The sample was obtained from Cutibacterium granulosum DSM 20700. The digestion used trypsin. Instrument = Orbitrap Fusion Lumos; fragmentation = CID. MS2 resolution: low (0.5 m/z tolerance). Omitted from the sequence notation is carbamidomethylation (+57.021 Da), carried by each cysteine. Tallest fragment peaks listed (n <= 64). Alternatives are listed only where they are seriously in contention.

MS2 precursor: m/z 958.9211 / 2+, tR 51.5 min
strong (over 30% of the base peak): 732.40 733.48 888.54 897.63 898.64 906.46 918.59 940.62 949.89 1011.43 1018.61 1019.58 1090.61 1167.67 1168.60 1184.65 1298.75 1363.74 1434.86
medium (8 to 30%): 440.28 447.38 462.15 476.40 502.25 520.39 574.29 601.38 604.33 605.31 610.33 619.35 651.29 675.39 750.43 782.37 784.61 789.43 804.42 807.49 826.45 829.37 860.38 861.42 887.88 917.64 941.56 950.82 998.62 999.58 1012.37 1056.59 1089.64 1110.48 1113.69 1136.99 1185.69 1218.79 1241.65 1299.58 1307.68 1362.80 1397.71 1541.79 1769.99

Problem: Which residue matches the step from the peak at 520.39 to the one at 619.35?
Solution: Peak-to-peak difference 98.96; matches valine (V), residue mass 99.07.

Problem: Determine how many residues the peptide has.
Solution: The peptide is 18 residues long.

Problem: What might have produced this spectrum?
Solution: VDGTFVMGVNDGDYDNAK (confidence 99%)

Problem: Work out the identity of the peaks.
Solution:
447.38 y4
610.33 y5
782.37 y7
897.63 y8
1011.43 y9
1110.48 y10
1167.67 y11
1298.75 y12
1397.71 y13
520.39 b5
619.35 b6
750.43 b7
807.49 b8
906.46 b9
1307.68 b13
502.25 b5-H2O
601.38 b6-H2O
732.40 b7-H2O
789.43 b8-H2O
888.54 b9-H2O
949.89 parent-H2O 2+
1012.37 y9 13C
1168.60 y11 13C
1299.58 y12 13C

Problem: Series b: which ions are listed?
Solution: b5, b6, b7, b8, b9 and b13.

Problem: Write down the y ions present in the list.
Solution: y4, y5, y7, y8, y9, y10, y11, y12 and y13.